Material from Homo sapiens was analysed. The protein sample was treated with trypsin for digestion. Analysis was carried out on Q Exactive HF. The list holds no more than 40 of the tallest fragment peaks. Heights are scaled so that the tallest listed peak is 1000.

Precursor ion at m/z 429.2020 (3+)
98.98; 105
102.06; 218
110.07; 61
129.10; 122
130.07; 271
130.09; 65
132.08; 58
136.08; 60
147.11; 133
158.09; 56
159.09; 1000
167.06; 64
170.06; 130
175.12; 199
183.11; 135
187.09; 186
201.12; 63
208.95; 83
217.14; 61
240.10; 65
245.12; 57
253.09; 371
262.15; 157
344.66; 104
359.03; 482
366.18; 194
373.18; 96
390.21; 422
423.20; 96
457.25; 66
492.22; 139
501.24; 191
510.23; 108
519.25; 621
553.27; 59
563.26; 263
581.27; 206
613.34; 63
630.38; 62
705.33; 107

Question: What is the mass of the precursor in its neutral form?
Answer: The calculation (m/z − 1.00728) × 3 returns 1284.584 Da.

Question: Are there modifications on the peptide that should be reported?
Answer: Yes, the peptide bears deamidation on N1.

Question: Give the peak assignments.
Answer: 175.12 is y1 +R, 262.15 is y2 +S, 390.21 is y3 +Q, 519.25 is y4 +E, 705.33 is y5 +W, 253.09 is b2 +N[Deamidated]H, 366.18 is b3 +L, 423.20 is b4 +G, 510.23 is b5 +S, 581.27 is b6 +A, 158.09 is y1-NH3, 245.12 is y2-NH3, 373.18 is y3-NH3, 501.24 is y4-H2O, 344.66 is y5-NH3²⁺, 492.22 is b5-H2O, 563.26 is b6-H2O, 553.27 is a6, 102.06 is immonium E, 110.07 is immonium H, 159.09 is immonium W

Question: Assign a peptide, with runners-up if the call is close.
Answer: N[Deamidated]HLGSAWEQSR
How sure: confident

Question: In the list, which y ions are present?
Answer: y1, y2, y3, y4 and y5.

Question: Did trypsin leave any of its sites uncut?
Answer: No.

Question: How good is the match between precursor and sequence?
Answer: m/z (calc) = 429.2022; error = -0.4 ppm.